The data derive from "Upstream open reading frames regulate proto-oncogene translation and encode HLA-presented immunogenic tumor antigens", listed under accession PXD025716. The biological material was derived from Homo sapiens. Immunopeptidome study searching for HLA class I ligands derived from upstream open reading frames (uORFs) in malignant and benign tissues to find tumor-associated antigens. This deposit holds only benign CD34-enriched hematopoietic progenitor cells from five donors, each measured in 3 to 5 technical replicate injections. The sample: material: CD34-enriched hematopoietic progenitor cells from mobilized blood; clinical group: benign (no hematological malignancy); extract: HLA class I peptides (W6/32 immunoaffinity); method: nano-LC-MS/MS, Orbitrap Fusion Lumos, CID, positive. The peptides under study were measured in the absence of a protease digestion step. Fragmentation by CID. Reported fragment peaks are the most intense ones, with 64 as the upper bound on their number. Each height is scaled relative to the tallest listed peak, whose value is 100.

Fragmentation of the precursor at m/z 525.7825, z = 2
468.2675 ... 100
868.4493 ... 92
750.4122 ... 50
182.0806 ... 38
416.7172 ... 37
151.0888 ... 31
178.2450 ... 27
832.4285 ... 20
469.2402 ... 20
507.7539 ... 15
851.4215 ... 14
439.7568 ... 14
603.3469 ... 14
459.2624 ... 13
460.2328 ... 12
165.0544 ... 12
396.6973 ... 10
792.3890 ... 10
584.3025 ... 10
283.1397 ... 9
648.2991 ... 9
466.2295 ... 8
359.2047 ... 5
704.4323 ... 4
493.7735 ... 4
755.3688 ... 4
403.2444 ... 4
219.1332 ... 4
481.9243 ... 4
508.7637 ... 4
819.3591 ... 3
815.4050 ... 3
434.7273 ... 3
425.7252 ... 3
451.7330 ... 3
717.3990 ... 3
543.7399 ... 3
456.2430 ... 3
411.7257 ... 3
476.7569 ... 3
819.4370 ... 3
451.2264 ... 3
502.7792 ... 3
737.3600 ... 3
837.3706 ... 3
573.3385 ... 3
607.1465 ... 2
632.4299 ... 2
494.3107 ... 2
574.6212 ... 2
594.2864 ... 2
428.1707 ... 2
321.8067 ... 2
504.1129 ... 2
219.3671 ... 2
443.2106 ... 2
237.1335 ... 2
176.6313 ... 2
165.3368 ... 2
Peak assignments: 219.1332 y2, 283.1397 b3-H2O, 359.2047 b6²⁺, 416.7172 b7²⁺, 439.7568 y7²⁺, 451.2264 b8-H2O²⁺, 459.2624 y8-H2O²⁺, 460.2328 b8²⁺, 468.2675 y8²⁺, 603.3469 y5, 717.3990 b6, 750.4122 y6, 815.4050 b7-NH3, 832.4285 b7
Match: DGKFRLDSI, probability 99%
PTMs: none
Formula: C46H75N13O15
Calculated monoisotopic mass: 1049.5506 Da
Cleavages seen: 7 of 8
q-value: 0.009
Source protein: Suppressor of cytokine signaling 2 (SOCS2, O14508)
Observed mass: 1049.550 Da
Order not shown by the fragments: R5-L6
Another precursor seems to contribute: VIDQQNGLY, 2+, precursor 525.27. Ions: 182.0806 y1, 456.2430 b4, 466.2295 y4, 584.3025 b5, 594.2864 y5, 755.3688 b7, 837.3706 y7, 868.4493 b8